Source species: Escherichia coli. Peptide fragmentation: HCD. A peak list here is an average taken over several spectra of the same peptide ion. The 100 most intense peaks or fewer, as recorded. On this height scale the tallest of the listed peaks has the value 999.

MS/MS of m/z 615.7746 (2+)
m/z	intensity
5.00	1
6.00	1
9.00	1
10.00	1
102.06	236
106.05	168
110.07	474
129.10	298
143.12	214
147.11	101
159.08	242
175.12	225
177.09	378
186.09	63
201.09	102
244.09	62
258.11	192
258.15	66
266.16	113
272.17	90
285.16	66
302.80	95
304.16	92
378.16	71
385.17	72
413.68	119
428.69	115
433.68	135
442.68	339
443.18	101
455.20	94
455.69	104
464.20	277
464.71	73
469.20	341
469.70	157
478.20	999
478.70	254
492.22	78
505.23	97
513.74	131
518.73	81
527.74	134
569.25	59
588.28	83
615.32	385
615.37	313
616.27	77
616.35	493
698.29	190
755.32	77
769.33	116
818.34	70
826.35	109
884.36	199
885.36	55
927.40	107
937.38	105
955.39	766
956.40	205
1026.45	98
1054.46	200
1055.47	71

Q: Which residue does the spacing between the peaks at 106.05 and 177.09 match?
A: The observed gap, 71.04, agrees with the residue mass of alanine (A), 71.04.

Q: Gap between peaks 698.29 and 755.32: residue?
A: Subtraction gives 57.03, which matches the residue mass of glycine (G) (57.02).

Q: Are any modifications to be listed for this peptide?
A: Modifications to report: none.

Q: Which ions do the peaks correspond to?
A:
478.20,b9^2
955.39,b9
110.07,H immonium
177.09,y2
469.20,b9-H2O^2
442.68,b8^2
478.70,b9^2 isotope
159.08,y2-H2O
102.06,E immonium
956.40,b9 isotope
1054.46,b10
884.36,b8
258.11,int GEA
698.29,b6
106.05,y1
469.70,b9-H2O^2 isotope
433.68,b8-H2O^2
527.74,b10^2
266.16,b2
927.40,a9
937.38,b9-H2O
201.09,int EA
443.18,b8^2 isotope
518.73,b10-H2O^2
755.32,b7
378.16,b7^2
1055.47,b10 isotope
258.15,y3-H2O
244.09,int GEG
569.25,b5
885.36,b8 isotope

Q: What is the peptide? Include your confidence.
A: {"HKDMGEGEAVAS": "99%"}